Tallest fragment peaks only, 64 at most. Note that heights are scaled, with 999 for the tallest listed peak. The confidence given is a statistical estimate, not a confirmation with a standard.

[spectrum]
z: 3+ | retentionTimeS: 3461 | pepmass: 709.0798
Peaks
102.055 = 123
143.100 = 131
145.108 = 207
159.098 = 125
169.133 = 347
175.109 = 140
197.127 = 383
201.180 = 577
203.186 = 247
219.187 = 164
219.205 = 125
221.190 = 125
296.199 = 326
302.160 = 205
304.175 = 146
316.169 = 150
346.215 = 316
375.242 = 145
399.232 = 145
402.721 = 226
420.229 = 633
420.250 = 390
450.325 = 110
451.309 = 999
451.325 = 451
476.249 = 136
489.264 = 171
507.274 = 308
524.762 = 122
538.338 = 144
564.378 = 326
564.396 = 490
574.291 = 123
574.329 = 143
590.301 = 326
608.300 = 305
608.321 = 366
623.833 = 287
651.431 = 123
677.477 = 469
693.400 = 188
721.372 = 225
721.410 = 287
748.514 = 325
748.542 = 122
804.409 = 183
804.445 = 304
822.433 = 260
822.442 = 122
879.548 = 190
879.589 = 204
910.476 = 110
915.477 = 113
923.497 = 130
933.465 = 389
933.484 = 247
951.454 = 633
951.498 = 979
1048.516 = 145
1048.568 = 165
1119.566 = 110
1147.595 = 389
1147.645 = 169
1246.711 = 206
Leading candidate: [iTRAQ8plex]-DSTLTEPVVMALLK[iTRAQ8plex]
Conf.: 0.99
Also possible: n/a
Modifications: an iTRAQ 8-plex tag on the N-terminus and an iTRAQ 8-plex tag on K14 | Monoisotopic mass: 2124.2326 Da | Precursor error: -7.0 ppm | Explained intensity: 38% | Bonds covered: 13 of 13 | Taxon: Rattus norvegicus | Precursor neutral mass: 2124.218 Da
Assignments: 102.06 immonium E, 420.23 b(1), 451.33 y(1), 489.26 b(2)-H2O, 507.27 b(2), 564.40 y(2), 590.30 b(3)-H2O, 608.32 b(3), 677.48 y(3), 693.40 a(4), 721.41 b(4), 748.51 y(4), 804.45 b(5)-H2O, 822.44 b(5), 879.55 y(5), 933.48 b(6)-H2O, 951.50 b(6), 1048.52 b(7), 1147.60 b(8)

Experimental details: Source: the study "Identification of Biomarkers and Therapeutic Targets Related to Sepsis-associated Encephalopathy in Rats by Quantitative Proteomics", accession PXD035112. The sample was taken from Rattus norvegicus. Sample conditions: strain: Sprague-Dawley; material: whole brain tissue; time: 24 h after surgery; mixed groups: cecal ligation and puncture sepsis and sham surgery. Protease used: trypsin. Measured on TripleTOF 5600.